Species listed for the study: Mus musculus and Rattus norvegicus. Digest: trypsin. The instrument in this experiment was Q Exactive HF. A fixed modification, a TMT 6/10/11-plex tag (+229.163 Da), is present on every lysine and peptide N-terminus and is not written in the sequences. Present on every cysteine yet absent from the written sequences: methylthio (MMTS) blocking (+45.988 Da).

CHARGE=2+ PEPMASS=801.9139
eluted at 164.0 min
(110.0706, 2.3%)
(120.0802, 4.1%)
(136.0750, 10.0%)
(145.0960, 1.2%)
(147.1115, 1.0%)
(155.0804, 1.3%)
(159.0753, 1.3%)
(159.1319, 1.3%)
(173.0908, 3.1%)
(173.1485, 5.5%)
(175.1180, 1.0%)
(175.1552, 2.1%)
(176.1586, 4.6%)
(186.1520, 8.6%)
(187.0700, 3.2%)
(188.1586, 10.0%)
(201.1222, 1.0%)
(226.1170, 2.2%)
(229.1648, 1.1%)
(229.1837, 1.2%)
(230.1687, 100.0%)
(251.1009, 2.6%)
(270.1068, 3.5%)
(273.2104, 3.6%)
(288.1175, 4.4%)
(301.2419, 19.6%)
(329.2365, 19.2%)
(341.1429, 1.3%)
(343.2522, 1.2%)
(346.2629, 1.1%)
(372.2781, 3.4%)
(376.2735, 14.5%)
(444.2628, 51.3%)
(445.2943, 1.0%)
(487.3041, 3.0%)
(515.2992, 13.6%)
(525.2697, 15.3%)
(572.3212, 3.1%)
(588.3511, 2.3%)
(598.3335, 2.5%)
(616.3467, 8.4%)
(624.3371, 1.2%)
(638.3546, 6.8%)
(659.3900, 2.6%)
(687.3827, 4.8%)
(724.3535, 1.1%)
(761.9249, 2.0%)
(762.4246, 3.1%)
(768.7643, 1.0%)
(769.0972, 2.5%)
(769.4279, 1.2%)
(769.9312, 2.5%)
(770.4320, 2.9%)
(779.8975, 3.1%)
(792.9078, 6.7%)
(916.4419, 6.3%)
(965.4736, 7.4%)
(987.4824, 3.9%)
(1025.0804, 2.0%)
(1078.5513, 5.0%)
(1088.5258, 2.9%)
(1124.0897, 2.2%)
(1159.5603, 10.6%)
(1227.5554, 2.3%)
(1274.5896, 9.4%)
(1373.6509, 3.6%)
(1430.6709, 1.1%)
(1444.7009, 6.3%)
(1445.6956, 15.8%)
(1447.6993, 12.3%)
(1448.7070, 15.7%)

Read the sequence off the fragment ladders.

Neutral precursor mass: 1601.813 Da, from m/z 801.9139 at charge 2+.

y ladder, read from the C-terminal end, beginning with water plus a proton (19.018):
y1 376.2735: +357.2557 = K(+229.16)
y2 525.2697: +148.9962 = C(+45.99)
y3 638.3546: +113.0849 = L/I
y5 916.4419: +278.0873 = maybe D + Y, or M + M(+15.99); order not shown
y6 987.4824: +71.0405 = A
y7 1088.5258: +101.0434 = T
y8 1159.5603: +71.0345 = A
y9 1274.5896: +115.0293 = D
MH+ minus the last y ion: 328.23 = V with the terminal +229.16

The b ions, taken from the N-terminus, build up from a proton (1.007):
b1 329.2365: +328.2292 = V with the terminal +229.16
b2 444.2628: +115.0263 = D
b3 515.2992: +71.0364 = A
b4 616.3467: +101.0475 = T
b5 687.3827: +71.0360 = A
b7 965.4736: +278.0909 = maybe D + Y, or F + M, or M + M(+15.99); order not shown
b8 1078.5513: +113.0777 = L/I
b9 1227.5554: +149.0041 = C(+45.99)
From the last b ion to the whole peptide (MH+ - H2O): 357.25 = K(+229.16)

Together the steps give VDATA[278.0909 Da]LCK, with each open stretch written as its mass. L stands for leucine or isoleucine, which have the same mass.

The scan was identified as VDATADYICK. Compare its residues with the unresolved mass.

278.0909: DY, 278.090 by calculation
Calculated mass 1601.820 Da; observed 1601.813 Da.

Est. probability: 99%
What each peak is:
Y immonium 136.08
internal AT-CO 145.10
internal AT-H2O 155.08
internal DA-CO 159.08
internal AT 173.09
internal DA 187.07
cleaved tag 230.17
internal DAT-H2O 270.11
internal DAT 288.12
a1 301.24
b1 329.24
y1 376.27
b2 444.26
a3 487.30
b3 515.30
y2 525.27
a4 588.35
b4-H2O 598.33
b4 616.35
y3 638.35
a5 659.39
b5 687.38
precursor-H2O^2+ 792.91
y5 916.44
b7 965.47
y6 987.48
b8 1078.55
y7 1088.53
y8 1159.56
b9 1227.56
y9 1274.59